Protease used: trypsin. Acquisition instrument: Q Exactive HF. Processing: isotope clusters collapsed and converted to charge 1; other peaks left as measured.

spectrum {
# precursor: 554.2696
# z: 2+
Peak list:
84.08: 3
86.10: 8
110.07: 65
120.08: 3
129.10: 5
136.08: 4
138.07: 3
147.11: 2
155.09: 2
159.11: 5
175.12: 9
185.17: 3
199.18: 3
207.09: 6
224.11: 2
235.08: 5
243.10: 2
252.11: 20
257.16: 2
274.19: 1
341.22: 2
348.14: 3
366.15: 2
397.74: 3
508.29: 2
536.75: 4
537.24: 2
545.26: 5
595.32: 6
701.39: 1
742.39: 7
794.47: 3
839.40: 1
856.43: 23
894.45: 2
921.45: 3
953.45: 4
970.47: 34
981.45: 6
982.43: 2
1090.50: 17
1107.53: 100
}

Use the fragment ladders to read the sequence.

Charge 2+ and m/z 554.2696 put the neutral mass of the precursor at 1106.525 Da.

y ladder (C-terminus first), start = water + proton (19.018):
y1 175.12: +156.10 = R
y2 274.19: +99.07 = V
y4 508.29: +234.10 = a gap, perhaps A + Y, or F + S, or H + P
y5 595.32: +87.03 = S
y6 742.39: +147.07 = F
y7 856.43: +114.04 = N
y8 970.47: +114.04 = N
Final y -> MH+: 137.06 = H

The b-ion series, read from the N-terminus, with a start of 1.007 (one proton):
b2 252.11: +251.10 = a gap, perhaps H + N
b3 366.15: +114.04 = N

Combined: HNNFS{234.10}VR. These steps give only the mass of each gap.

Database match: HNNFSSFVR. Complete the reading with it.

234.10 = SF (calculated 234.100)
Whole peptide: calculated 1106.526 Da, measured 1106.525.

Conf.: 99%
Annotation:
- y1, 175.12
- y2, 274.19
- y4, 508.29
- y5, 595.32
- y6, 742.39
- y7, 856.43
- y8, 970.47
- b2, 252.11
- b3, 366.15
- y2-NH3, 257.16
- y8-NH3, 953.45
- b2-NH3, 235.08
- b3-H2O, 348.14
- a2, 224.11
- precursor-H2O++, 545.26
- precursor, 1107.53
- Imm-H, 110.07
- Imm-F, 120.08